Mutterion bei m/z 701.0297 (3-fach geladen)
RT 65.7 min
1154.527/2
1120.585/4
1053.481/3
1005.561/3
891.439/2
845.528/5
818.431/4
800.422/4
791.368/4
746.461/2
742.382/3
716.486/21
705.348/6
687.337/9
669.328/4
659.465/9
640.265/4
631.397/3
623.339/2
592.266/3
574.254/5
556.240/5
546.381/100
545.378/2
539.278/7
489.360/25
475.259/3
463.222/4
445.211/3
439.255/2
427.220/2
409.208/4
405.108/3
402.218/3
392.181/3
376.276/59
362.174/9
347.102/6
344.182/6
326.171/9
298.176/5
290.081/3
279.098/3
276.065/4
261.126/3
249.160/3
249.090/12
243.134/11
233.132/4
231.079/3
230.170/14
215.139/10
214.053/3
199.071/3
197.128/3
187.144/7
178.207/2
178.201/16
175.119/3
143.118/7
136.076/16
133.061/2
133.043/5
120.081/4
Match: IETITM(+15.99)IYDC(+57.02)EGLGLK(+229.16), 99%
Modifications: oxidation on M6, carbamidomethylation on C10 and a TMT 6/10/11-plex tag on K16
Molecular formula: C89[13C]4H154N19[15N]O30S2
Calculated mass: 2100.0686 Da
Precursor mass error: -0.6 ppm
Intensity explained: 76%
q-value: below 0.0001
Protein match: SEC14-like protein 2 (Sec14l2, Q99J08)
Fragment ions: y3 (546.381), y1 (376.276), y2 (489.360), y5 (716.486), imm Y (136.076), tag ion (230.170), TM(+15.99) internal (249.090), b2 (243.134), a2 (215.139), ITM(+15.99) internal (362.174), y4 (659.465), b6-H2O (687.337), b3-H2O (326.171), b3 (344.182), C(+57.02)EG internal (347.102), b6 (705.348), imm C(cam) (133.043), y6 (845.528), y8 (1120.585), b7 (818.431), b7-H2O (800.422), M(+15.99)I-CO internal (233.132), TITM(+15.99) internal (463.222), DC(+57.02) internal (276.065), C(+57.02)E internal (290.081), YD internal (279.098), DC(+57.02)E internal (405.108), M(+15.99)I internal (261.126), IYD internal (392.181), ITM(+15.99)I internal (475.259), y7 (1005.561), TM(+15.99)-H2O internal (231.079), b4-H2O (439.255)

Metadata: The analysed material came from Mus musculus. Sample conditions: run type: fraction series; material: liver; genotype: Hlcs floxed; time: 24 h fasted; tmt mix: eGFP-injected control and iCre-injected Hlcs liver knockout; fraction: 15. Protease used: trypsin. How were the spectra acquired? On Orbitrap Fusion Lumos, using HCD.